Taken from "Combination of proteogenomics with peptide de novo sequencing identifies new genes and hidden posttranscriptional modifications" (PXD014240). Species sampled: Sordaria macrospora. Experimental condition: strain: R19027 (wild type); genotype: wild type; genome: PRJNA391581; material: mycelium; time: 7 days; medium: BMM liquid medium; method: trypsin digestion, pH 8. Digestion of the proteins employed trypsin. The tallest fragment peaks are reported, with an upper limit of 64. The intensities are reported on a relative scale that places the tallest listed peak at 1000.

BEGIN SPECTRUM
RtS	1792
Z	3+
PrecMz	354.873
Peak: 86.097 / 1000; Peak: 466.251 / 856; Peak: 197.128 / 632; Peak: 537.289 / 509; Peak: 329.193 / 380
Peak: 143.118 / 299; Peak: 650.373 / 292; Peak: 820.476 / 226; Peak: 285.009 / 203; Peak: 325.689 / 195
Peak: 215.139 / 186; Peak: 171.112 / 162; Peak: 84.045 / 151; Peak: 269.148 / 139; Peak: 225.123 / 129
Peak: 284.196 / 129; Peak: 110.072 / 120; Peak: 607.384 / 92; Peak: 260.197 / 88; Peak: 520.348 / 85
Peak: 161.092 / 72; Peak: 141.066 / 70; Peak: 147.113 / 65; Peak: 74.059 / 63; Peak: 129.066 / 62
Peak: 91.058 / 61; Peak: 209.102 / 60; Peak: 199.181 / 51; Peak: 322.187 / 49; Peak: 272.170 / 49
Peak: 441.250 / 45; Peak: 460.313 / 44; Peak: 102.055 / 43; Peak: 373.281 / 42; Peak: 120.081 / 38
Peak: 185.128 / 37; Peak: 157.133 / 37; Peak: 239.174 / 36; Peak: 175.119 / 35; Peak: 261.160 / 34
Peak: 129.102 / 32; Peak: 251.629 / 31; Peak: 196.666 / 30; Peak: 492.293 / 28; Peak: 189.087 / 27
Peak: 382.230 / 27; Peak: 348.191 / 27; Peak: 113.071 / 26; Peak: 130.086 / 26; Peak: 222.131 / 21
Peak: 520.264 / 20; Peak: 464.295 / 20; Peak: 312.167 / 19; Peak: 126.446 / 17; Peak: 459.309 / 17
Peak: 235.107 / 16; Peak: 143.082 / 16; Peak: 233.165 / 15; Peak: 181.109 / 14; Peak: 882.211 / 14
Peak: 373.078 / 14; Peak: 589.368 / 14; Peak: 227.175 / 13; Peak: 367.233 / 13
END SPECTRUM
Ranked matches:
- ELGLLAHGPR: 99%
Modified residues: none; Calculated mass: 1061.5982 Da; Intensity explained: 71%; Backbone bonds with an ion: 8 of 9; Precursor neutral mass: 1061.597 Da; Residues whose order the peaks leave open: E1-L2
Explained peaks: [(86.097, "Imm-L/I"), (466.251, "y4"), (537.289, "y5"), (329.193, "y3"), (143.118, "int LG-CO"), (650.373, "y6"), (820.476, "y8"), (325.689, "y6++"), (215.139, "a2"), (171.112, "int LG"), (84.045, "Imm-E-H2O"), (269.148, "y5++"), (225.123, "b2-H2O"), (284.196, "int LGL"), (110.072, "Imm-H"), (209.102, "int AH"), (199.181, "int LL-CO"), (322.187, "int LAH"), (272.170, "y2"), (102.055, "a1"), (185.128, "int LA"), (157.133, "int LA-CO"), (175.119, "y1"), (382.230, "y7++"), (520.264, "y5-NH3"), (312.167, "y3-NH3"), (181.109, "int AH-CO"), (227.175, "int LL")]